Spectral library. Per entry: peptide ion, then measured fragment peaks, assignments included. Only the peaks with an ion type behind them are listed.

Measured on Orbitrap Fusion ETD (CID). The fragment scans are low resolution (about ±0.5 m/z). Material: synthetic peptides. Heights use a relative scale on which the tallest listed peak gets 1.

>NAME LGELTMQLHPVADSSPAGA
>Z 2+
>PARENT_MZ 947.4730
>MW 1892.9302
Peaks
315.18[0.45] (y4)
675.31[0.21] (y8)
773.41[0.19] (b7)
858.43[0.16] (a8)
862.50[0.17] (y17 2+)
868.46[0.20] (b8-H2O)
871.41[0.62] (y10)
872.46[0.39] (y10 13C)
874.62[0.81] (b17 2+)
886.44[0.24] (b8)
903.21[0.61] (b18 2+)
938.69[0.76] (prec-H2O 2+)
1008.48[0.47] (y11)
1009.45[0.25] (y11 13C)
1023.52[0.72] (b9)
1024.47[0.40] (b9 13C)
1121.53[0.25] (y12)
1219.65[0.46] (b11)
1220.60[0.31] (b11 13C)
1232.61[0.19] (y13-NH3)
1249.60[0.29] (y13)
1250.59[0.23] (y13 13C)
1290.73[0.34] (b12)
1291.67[0.26] (b12 13C)
1380.65[0.24] (y14)
1381.58[0.22] (y14 13C)
1405.65[0.39] (b13)
1406.69[0.27] (b13 13C)
1492.78[0.21] (b14)
1493.78[0.22] (b14 13C)
1561.75[0.28] (b15-H2O)
1579.76[1.00] (b15)
1580.73[0.79] (b15 13C)
Chance of being right: 0.99

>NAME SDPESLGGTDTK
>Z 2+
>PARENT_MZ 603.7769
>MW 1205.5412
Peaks
248.12[0.02] (y2)
502.89[1.00] (y10 2+)
521.23[0.03] (y5)
578.21[0.13] (y6)
579.17[0.02] (y6 13C)
594.46[0.40] (prec-H2O 2+)
611.33[0.02] (b6-H2O)
629.26[0.06] (b6)
630.17[0.01] (b6 13C)
686.27[0.03] (b7)
691.37[0.03] (y7)
778.36[0.05] (y8)
779.31[0.02] (y8 13C)
959.34[0.02] (b10)
1004.47[0.05] (y10)
1005.42[0.02] (y10 13C)
Chance of being right: 0.99

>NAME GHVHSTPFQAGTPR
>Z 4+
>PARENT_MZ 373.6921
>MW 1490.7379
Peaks
175.05[0.05] (y1)
272.15[0.06] (y2)
331.32[1.00] (b9 3+)
412.20[0.21] (y4-H2O)
430.24[0.13] (y4)
432.38[0.40] (b8 2+)
483.25[0.51] (y5-H2O)
496.44[0.39] (b9 2+)
501.25[0.14] (y5)
Chance of being right: 0.99

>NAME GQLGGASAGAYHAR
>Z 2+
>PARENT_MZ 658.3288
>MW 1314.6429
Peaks
246.15[0.07] (y2)
299.16[0.08] (b3)
339.20[0.05] (b4-NH3)
383.18[0.18] (y3)
467.19[0.09] (b6-NH3)
484.28[0.06] (b6)
509.41[0.30] (y11 2+)
546.29[0.24] (y4)
553.30[0.08] (b7-H2O)
565.81[0.83] (y12 2+)
614.32[0.07] (a8)
617.32[0.12] (y5)
624.31[0.09] (b8-H2O)
642.44[0.13] (b8)
649.41[1.00] (prec-H2O 2+)
674.32[0.51] (y6)
675.32[0.10] (y6 13C)
745.36[0.26] (y7)
746.39[0.09] (y7 13C)
752.41[0.06] (b10-H2O)
832.40[0.56] (y8)
833.32[0.12] (y8 13C)
903.45[0.16] (y9)
915.44[0.05] (b11-H2O)
933.43[0.06] (b11)
960.40[0.20] (y10)
961.40[0.07] (y10 13C)
1017.48[0.46] (y11)
1018.53[0.12] (y11 13C)
1070.53[0.12] (b12)
1130.55[0.17] (y12)
1141.54[0.06] (b13)
Chance of being right: 0.99

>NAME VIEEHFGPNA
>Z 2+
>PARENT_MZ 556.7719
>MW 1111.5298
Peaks
185.17[0.12] (a2)
213.09[0.12] (b2)
358.27[0.08] (y4)
471.32[0.16] (b4)
505.38[0.10] (y5)
507.47[0.10] (y9 2+)
512.35[0.36] (b9 2+)
547.46[1.00] (prec-H2O 2+)
642.40[0.10] (y6)
755.29[0.09] (b6)
771.37[0.12] (y7)
812.38[0.13] (b7)
900.39[0.62] (y8)
901.44[0.14] (y8 13C)
Chance of being right: 0.99

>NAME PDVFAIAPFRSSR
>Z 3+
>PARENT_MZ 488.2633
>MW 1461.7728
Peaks
185.07[0.09] (a2)
213.04[0.37] (b2)
244.12[0.08] (y2-H2O)
312.10[0.24] (b3)
375.12[0.20] (y6 2+)
410.78[0.22] (y7 2+)
459.22[0.11] (b4)
467.24[0.28] (y8 2+)
479.96[0.18] (b9 2+)
482.26[0.15] (prec-H2O 3+)
502.77[0.59] (y9 2+)
530.25[0.06] (b5)
576.34[1.00] (y10 2+)
625.78[0.70] (y11 2+)
683.57[0.66] (y12 2+)
714.39[0.18] (b7)
715.42[0.08] (b7 13C)
Chance of being right: 0.99